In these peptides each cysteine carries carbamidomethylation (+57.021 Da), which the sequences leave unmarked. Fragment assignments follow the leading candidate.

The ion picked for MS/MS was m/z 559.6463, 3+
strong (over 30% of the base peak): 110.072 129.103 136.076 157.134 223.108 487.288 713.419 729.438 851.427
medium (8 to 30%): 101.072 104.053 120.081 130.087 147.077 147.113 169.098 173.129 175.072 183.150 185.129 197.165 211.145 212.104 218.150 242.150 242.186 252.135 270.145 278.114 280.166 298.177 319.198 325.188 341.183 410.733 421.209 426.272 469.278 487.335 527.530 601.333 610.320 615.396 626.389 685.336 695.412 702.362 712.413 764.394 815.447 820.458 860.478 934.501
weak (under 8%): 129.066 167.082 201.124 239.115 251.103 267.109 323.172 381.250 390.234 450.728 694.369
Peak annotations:
| m/z | ion |
|---|---|
| 147.11 | y1 +K |
| 218.15 | y2 +A |
| 319.20 | y3 +T |
| 390.23 | y4 +A |
| 487.29 | y5 +P |
| 601.33 | y6 +N |
| 764.39 | y7 +Y |
| 851.43 | y8 +S |
| 175.07 | b2 +SS |
| 626.39 | b6 |
| 713.42 | b7 +S |
| 129.10 | y1-18 |
| 130.09 | y1-17 |
| 201.12 | y2-17 |
| 469.28 | y5-18 |
| 270.15 | b3-18 |
| 695.41 | b7-18 |
| 147.08 | a2 |
| 280.17 | internal PLS-18 |
| 298.18 | internal PLS |
| 341.18 | internal PATA |
| 426.27 | internal SLKP |
| 136.08 | immonium Y |
Proposed peptide: SSLKPLSISYNPATAK - near certain, 99%
Modified residues: none; Molecular formula: C75H125N19O24; Calculated monoisotopic mass: 1675.9145 Da; Error: +1.5 ppm; Explained intensity: 49%; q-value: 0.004; Observed mass: 1675.917 Da

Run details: organism=Mus musculus. Sample details: fraction: SAX fraction pH 11. The protein sample was treated with trypsin for digestion. Precursors were fragmented using HCD.